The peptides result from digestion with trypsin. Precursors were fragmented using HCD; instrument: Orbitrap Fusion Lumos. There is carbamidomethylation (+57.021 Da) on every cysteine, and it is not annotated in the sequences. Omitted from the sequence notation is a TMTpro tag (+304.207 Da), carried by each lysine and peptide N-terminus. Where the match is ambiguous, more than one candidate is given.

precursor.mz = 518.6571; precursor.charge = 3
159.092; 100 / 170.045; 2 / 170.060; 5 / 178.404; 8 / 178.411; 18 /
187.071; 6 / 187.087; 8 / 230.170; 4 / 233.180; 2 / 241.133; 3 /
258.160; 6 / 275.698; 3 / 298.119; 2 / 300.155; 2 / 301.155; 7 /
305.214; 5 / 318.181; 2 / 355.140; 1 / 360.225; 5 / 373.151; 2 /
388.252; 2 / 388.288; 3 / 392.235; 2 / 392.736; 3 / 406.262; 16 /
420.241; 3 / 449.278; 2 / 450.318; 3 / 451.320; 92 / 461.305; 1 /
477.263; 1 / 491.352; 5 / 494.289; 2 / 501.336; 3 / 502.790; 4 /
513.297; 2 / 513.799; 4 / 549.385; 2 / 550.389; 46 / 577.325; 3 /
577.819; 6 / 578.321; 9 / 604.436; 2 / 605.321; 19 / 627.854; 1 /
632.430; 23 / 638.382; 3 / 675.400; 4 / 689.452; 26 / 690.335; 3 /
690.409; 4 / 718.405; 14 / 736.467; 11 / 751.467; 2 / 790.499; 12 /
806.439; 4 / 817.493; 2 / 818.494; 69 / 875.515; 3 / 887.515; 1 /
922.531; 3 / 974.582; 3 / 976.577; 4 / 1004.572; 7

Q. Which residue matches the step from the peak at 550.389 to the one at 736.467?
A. Peak-to-peak difference 186.078; matches tryptophan (W), residue mass 186.079.

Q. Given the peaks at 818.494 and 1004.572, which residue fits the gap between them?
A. The separation is 186.078, consistent with tryptophan (W) at residue mass 186.079.

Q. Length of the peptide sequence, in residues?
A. 8 residues long.

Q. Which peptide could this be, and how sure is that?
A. TIIGEWVK
Probability: 99%
Could also be: none

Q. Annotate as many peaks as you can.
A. 159.092 = immonium W; 451.320 = y1; 818.494 = b5; 550.389 = y2; 689.452 = b4; 632.430 = b3; 406.262 = b1; 790.499 = a5; 736.467 = y3; 1004.572 = b6; 187.071 = internal GE; 360.225 = y3-17^2; 305.214 = intact tag; 491.352 = a2; 976.577 = a6; 501.336 = b2-18; 922.531 = y5; 275.698 = y2^2; 604.436 = a3; 300.155 = internal IGE; 373.151 = internal GEW; 355.140 = internal GEW-18

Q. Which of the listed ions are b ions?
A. b1, b3, b4, b5 and b6.

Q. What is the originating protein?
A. Dipeptidyl peptidase 2 (DPP7, Q9UHL4), residues 467 to 474.